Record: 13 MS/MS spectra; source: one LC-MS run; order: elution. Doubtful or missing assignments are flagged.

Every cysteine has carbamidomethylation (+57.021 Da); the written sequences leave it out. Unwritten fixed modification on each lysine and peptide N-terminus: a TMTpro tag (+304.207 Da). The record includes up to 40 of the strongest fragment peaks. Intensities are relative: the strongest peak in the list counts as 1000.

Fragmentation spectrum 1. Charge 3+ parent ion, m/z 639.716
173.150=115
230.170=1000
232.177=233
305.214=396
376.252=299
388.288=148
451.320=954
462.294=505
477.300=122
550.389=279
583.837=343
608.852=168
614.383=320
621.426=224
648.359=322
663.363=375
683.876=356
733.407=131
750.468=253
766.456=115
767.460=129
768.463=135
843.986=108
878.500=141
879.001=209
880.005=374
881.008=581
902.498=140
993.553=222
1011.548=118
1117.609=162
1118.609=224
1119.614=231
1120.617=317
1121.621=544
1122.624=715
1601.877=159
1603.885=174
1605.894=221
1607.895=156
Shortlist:
#1 KADAGDEAVK isolated at M+1 (98%)
Molecular formula: C65[13C]21H145N15[15N]6O26; Monoisotopic mass: 1915.1196 Da; Order not fixed by the main ion series: K1-D3, A4-D6
What each peak is: 451.32: y1+, 462.29: b3++, 305.21: intact tag, 683.88: b8++, 583.84: b6++, 648.36: b7++, 550.39: y2+, 750.47: y4+, 621.43: y3+, 993.55: y7+, 733.41: b9++

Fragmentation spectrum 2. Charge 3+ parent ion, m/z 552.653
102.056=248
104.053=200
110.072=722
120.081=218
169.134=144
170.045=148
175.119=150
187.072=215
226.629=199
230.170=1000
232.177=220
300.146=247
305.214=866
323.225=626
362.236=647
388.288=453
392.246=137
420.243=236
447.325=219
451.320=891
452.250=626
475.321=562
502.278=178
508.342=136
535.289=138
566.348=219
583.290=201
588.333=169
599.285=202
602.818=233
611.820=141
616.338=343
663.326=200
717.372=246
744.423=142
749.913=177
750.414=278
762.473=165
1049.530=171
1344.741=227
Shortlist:
#1 DRGPYPVDK isolated at M+1 (99%)
Molecular formula: C62[13C]14H121N15[15N]4O21; Monoisotopic mass: 1653.9336 Da; Order not fixed by the main ion series: R2-Y5, P6-V7
What each peak is: 451.32: y1+, 305.21: intact tag, 616.34: b3-NH3+, 420.24: b1+, 602.82: b8++, 566.35: y2+, 762.47: y4+, 392.25: a1+

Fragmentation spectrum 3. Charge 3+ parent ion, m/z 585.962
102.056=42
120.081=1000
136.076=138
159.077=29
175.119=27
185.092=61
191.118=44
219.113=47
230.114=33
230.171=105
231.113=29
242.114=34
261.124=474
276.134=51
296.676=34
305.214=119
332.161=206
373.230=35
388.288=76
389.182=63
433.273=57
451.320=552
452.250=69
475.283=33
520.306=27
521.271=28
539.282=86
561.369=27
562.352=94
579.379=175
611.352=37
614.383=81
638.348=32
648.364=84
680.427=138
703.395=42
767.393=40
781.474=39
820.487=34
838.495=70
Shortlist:
#1 M[Oxidation]SVEFDNCK isolated at M+2 (80%)
#2 M[Oxidation]SVEFDN[Deamidated]CK isolated at M+1 (15%)
What each peak is for the first candidate: 120.08: immonium F, 451.32: y1+, 305.21: intact tag, 539.28: b2+, 452.25: b1+, 703.40: b4-CH4SO+, 102.06: immonium E, 767.39: b4+, 611.35: y2+, 475.28: b2-CH4SO+, 638.35: b3+, 521.27: b2-H2O+

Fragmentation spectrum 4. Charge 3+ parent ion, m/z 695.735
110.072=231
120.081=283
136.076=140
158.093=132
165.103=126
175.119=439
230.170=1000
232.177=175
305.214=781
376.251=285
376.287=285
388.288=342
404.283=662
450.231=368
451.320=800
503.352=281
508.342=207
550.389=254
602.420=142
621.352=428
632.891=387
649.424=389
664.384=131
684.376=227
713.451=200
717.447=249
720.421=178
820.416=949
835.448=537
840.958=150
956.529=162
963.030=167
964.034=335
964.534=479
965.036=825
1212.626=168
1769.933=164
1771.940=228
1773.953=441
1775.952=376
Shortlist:
#1 VVVDKDLQETSSR isolated at M+1 (99%)
Molecular formula: C77[13C]14H156N20[15N]4O30; Monoisotopic mass: 2083.1770 Da; Order not fixed by the main ion series: K5-D6, L7-E9, T10-S12
What each peak is: 820.42: y7+, 305.21: intact tag, 404.28: b1+, 175.12: y1+, 632.89: b6++, 450.23: y4+, 376.29: a1+, 503.35: b2+, 717.45: b4+, 684.38: y9++, 840.96: y12++, 602.42: b3+, 158.09: y1-NH3+

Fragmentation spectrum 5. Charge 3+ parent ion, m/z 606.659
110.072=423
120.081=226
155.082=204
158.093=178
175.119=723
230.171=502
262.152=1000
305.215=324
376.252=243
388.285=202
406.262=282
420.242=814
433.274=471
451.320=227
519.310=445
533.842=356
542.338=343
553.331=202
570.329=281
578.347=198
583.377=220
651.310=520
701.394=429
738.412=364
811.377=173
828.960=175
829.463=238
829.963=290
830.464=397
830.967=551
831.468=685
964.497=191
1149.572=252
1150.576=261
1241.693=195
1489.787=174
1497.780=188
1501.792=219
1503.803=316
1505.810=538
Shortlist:
#1 AGHPPGAINVEMYR isolated at M+2 (80%)
What each peak is: 175.12: y1+, 433.27: b2+, 110.07: immonium H, 542.34: a3+, 305.22: intact tag, 570.33: b3+, 1150.58: y10+ isotope, 1149.57: y10+, 376.25: b1+, 158.09: y1-NH3+, 811.38: y6+

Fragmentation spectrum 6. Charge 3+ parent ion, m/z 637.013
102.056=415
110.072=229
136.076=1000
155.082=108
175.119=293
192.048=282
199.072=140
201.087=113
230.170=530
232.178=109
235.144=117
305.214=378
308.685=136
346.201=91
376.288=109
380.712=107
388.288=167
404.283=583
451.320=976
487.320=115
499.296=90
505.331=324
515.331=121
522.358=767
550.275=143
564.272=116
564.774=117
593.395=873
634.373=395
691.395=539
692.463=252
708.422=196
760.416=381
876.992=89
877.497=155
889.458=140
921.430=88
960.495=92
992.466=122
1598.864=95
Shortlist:
#1 VTEGCEAYVAAK isolated at M+3 (99%)
Molecular formula: C71[13C]14H138N16[15N]4O26S; Monoisotopic mass: 1905.0163 Da; Order not fixed by the main ion series: C5-Y8
What each peak is: 136.08: immonium Y, 451.32: y1+, 593.40: y3+, 522.36: y2+, 404.28: b1+, 691.40: b4+, 102.06: immonium E, 634.37: b3+, 305.21: intact tag, 505.33: b2+, 692.46: y4+, 487.32: b2-H2O+, 201.09: internal EA, 376.29: a1+

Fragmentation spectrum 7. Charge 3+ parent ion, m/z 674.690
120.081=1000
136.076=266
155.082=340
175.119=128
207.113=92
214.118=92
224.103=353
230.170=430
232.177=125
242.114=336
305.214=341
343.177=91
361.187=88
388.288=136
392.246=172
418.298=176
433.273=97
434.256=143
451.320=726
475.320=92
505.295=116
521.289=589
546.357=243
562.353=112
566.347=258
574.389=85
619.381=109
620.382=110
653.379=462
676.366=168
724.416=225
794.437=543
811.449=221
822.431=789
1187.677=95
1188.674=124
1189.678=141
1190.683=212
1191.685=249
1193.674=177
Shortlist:
#1 SEPGFPGSFSASDK isolated at M+1 (99%)
Molecular formula: C78[13C]14H139N17[15N]4O29; Monoisotopic mass: 2020.0399 Da; Order not fixed by the main ion series: P3-F5, P6-F9
What each peak is: 120.08: immonium F, 822.43: b5+, 451.32: y1+, 521.29: b2+, 794.44: a5+, 653.38: y3+, 224.10: internal PGS-H2O, 305.21: intact tag, 155.08: internal PG, 242.11: internal PGS, 566.35: y2+, 724.42: y4+, 811.45: y5+, 392.25: b1+

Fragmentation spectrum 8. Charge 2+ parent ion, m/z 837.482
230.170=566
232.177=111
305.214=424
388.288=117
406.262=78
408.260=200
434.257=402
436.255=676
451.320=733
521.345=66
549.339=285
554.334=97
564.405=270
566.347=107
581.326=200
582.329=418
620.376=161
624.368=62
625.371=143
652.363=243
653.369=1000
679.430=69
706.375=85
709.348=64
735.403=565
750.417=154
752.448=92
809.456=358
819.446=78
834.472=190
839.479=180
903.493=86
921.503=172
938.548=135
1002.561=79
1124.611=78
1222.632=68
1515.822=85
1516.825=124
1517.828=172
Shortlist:
#1 MIADVSVSDK isolated at M+1 (99%)
Molecular formula: C60[13C]14H127N13[15N]4O23S; Monoisotopic mass: 1671.9363 Da; Order not fixed by the main ion series: V7-S8
What each peak is: 451.32: y1+, 436.26: b1+, 735.40: b4+, 305.21: intact tag, 549.34: b2+, 408.26: a1+, 834.47: b5+, 839.48: y5+, 921.50: b6+, 620.38: b3+, 938.55: y6+, 566.35: y2+, 752.45: y4+, 903.49: b6-H2O+, 1002.56: b7-H2O+, 1124.61: y8+, 1222.63: b9+, 521.35: a2+

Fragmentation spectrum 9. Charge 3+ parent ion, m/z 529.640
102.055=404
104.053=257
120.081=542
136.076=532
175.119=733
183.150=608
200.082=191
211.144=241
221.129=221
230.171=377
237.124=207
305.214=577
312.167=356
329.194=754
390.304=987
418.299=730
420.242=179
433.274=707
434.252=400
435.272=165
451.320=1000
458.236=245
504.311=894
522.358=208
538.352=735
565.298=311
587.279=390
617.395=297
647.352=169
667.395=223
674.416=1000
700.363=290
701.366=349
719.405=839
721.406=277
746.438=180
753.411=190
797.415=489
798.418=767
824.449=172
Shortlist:
#1 QALGLPLEEPGR isolated at M+3 (90%)
Molecular formula: C64[13C]7H119N17[15N]2O21; Monoisotopic mass: 1582.9003 Da; Order not fixed by the main ion series: P10-G11
What each peak is: 674.42: b4+, 504.31: b2+, 798.42: y7+ isotope, 329.19: y3+, 175.12: y1+, 433.27: b1+, 305.21: intact tag, 797.42: y7+, 102.06: immonium E, 587.28: y5+, 312.17: y3-NH3+, 701.37: y6+ isotope, 617.40: b3+, 700.36: y6+, 458.24: y4+

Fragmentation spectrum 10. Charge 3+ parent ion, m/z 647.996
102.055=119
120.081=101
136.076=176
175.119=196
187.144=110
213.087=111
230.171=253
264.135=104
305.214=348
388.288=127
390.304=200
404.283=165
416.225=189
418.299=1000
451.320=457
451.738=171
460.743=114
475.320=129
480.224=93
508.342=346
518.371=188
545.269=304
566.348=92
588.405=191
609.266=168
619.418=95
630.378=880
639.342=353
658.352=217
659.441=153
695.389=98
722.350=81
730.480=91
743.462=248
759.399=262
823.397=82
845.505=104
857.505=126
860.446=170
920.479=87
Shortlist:
#1 LPDLNCTTIESAM[Oxidation]R isolated at M+1 (99%)
Molecular formula: C74[13C]7H138N20[15N]2O28S2; Monoisotopic mass: 1939.9668 Da; Order not fixed by the main ion series: P2-D3, C6-T7, S11-M13
What each peak is: 418.30: b1+, 630.38: b3+, 305.21: intact tag, 545.27: y5-CH4SO+, 759.40: y7-CH4SO+, 743.46: b4+, 658.35: y6-CH4SO+, 390.30: a1+, 175.12: y1+, 416.23: y4-CH4SO+, 860.45: y8-CH4SO+, 609.27: y5+, 857.51: b5+, 102.06: immonium E, 480.22: y4+, 823.40: y7+, 722.35: y6+

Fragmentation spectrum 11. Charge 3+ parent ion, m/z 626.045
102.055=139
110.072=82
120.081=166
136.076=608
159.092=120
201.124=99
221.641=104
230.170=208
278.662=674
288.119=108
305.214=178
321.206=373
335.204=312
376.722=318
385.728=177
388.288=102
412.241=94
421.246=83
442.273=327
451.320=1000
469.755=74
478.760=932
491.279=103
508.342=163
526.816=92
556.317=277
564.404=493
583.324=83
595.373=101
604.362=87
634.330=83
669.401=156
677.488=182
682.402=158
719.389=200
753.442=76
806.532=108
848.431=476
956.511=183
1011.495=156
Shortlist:
#1 HNITADIELIK isolated at M+1 (99%)
Molecular formula: C72[13C]14H145N17[15N]4O24; Monoisotopic mass: 1874.1122 Da; Order not fixed by the main ion series: none
What each peak is: 451.32: y1+, 478.76: b6++, 278.66: b2++, 564.40: y2+, 442.27: b1+, 376.72: b4-H2O++, 335.20: b3++, 556.32: b2+, 956.51: b6+, 677.49: y3+, 305.21: intact tag, 385.73: b4++, 669.40: b3+, 102.06: immonium E, 806.53: y4+, 288.12: internal TAD, 221.64: b1++, 412.24: b5-H2O++, 421.25: b5++, 110.07: immonium H, 469.76: b6-H2O++

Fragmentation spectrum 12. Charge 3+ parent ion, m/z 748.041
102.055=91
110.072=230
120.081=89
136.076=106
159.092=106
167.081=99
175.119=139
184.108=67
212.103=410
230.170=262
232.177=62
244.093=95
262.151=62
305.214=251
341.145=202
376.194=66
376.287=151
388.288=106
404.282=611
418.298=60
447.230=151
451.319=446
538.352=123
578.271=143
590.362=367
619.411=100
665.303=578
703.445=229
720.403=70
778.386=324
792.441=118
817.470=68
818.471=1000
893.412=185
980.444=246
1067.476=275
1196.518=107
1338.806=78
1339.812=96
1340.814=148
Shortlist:
#1 VWLDP[Oxidation]NESSDISMANSR isolated at M+1 (90%)
Molecular formula: C88[13C]7H150N24[15N]2O34S; Monoisotopic mass: 2240.0704 Da; Order not fixed by the main ion series: P5-N6
What each peak is: 818.47: b4+, 404.28: b1+, 665.30: y6+, 590.36: b2+, 778.39: y7+, 1067.48: y10+, 305.21: intact tag, 980.44: y9+, 703.45: b3+, 893.41: y8+, 447.23: y4+, 376.29: a1+, 578.27: y5+, 175.12: y1+, 1196.52: y11+, 159.09: immonium W, 244.09: internal NE, 102.06: immonium E, 376.19: y3+, 262.15: y2+

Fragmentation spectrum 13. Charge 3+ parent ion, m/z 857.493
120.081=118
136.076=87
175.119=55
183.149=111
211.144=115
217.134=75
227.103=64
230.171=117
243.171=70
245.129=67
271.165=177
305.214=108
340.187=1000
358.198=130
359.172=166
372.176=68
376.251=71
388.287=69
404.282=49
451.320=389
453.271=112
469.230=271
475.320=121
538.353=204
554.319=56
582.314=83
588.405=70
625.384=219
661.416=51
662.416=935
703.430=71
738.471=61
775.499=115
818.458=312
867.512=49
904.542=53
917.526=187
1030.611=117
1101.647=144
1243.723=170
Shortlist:
#1 AVIDDVLAPFNLEEISSK isolated at M+2 (95%)
Molecular formula: C104[13C]14H192N22[15N]4O36; Monoisotopic mass: 2567.4344 Da; Order not fixed by the main ion series: P9-E13
What each peak is: 451.32: y1+, 818.46: b5+, 625.38: y3+, 538.35: y2+, 917.53: b6+, 359.17: internal PFN, 1101.65: b8+, 475.32: b2+, 120.08: immonium F, 1030.61: b7+, 305.21: intact tag, 376.25: b1+, 703.43: b4+, 588.41: b3+, 372.18: internal LEE, 738.47: y4+, 867.51: y5+

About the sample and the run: Species sampled: Arabidopsis thaliana. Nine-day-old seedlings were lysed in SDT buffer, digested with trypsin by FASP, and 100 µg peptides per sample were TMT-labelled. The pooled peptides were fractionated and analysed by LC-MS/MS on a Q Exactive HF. Sample conditions: material: seedlings; medium: MS solid medium. Protein digestion was performed with trypsin. Note that the data were acquired on Q Exactive HF with HCD fragmentation.